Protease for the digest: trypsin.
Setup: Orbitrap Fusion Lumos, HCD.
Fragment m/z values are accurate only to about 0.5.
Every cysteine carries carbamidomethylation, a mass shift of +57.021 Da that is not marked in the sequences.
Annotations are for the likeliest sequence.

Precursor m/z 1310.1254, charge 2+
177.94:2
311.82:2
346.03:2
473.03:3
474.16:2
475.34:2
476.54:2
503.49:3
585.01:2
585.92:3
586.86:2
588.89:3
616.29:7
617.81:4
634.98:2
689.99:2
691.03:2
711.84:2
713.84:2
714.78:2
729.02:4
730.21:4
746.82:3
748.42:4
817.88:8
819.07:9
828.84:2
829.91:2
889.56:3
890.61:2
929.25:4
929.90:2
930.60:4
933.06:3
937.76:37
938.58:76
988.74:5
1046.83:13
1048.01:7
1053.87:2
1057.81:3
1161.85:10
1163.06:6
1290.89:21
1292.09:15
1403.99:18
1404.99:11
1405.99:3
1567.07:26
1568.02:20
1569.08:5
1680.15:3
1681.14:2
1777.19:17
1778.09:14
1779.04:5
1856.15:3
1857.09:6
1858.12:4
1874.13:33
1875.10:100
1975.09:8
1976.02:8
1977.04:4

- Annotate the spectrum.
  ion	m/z
y7	817.88
y9	1046.83
y10	1161.85
y11	1290.89
y12	1403.99
y13	1567.07
y14	1680.15
y15	1777.19
y16	1874.13
y16++	937.76
b7	746.82
b10	1053.87
y16-H2O	1856.15
y16-NH3	1857.09
y9 iso1	1048.01
y12 iso1	1404.99
y13 iso1	1568.02
y14 iso1	1681.14
y15 iso1	1778.09
y16-NH3 iso1	1858.12

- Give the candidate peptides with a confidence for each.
  ILDSSETPPIYIEDNDQTNEAVR
How sure: very strong

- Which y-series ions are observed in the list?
  y7, y9, y10, y11, y12, y13, y14, y15 and y16.

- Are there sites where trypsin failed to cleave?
  Count: 0.

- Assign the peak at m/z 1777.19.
  The ion y15 accounts for m/z 1777.19: the last 15 residues (PIYIEDNDQTNEAVR), charge 1+.

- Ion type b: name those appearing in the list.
  b7 and b10.